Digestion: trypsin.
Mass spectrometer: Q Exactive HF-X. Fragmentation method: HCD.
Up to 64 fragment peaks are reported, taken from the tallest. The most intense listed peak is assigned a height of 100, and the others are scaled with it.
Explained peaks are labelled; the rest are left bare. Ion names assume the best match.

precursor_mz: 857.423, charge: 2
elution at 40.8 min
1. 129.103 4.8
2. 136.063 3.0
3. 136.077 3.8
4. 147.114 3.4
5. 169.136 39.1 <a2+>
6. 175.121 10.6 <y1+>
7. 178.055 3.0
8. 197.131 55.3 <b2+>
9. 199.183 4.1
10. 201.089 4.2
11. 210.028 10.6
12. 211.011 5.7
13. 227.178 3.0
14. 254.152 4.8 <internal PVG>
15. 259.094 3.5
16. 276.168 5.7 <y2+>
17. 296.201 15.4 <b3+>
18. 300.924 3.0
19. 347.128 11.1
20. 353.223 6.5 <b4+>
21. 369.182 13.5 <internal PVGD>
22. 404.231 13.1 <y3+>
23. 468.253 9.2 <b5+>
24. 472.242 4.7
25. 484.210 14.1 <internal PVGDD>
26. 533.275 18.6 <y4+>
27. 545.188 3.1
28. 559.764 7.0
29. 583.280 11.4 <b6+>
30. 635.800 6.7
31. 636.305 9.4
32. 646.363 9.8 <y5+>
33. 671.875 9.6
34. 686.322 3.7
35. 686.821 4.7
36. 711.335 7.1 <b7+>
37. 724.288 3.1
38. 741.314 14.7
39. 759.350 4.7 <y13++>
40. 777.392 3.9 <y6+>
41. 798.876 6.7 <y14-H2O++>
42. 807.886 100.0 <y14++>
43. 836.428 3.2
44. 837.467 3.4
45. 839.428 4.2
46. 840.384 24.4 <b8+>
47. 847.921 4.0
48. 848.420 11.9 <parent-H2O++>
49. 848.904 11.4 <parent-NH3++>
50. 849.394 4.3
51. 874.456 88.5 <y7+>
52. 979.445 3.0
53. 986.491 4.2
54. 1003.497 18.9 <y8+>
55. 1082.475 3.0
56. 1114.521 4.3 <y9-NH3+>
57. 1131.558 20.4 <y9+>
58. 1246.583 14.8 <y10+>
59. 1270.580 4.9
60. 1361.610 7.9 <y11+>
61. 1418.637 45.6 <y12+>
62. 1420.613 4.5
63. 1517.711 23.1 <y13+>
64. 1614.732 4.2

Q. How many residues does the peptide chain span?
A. Peptide length = 15 residues.

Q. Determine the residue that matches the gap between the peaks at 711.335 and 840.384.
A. Taking the difference yields 129.049, in agreement with glutamate (E), residue mass 129.043.

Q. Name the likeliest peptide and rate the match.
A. VPVGDDQEPMLEQTR (prob. 99%)

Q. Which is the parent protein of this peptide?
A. Tryptophan--tRNA ligase (trpS, A0AB35G172, Leuconostoc gelidum), residues 149 to 163 (shared; other genes: 1).

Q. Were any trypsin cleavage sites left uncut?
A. Missed cleavages: none.

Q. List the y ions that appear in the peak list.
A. y1, y2, y3, y4, y5, y6, y7, y8, y9, y10, y11, y12, y13 and y14.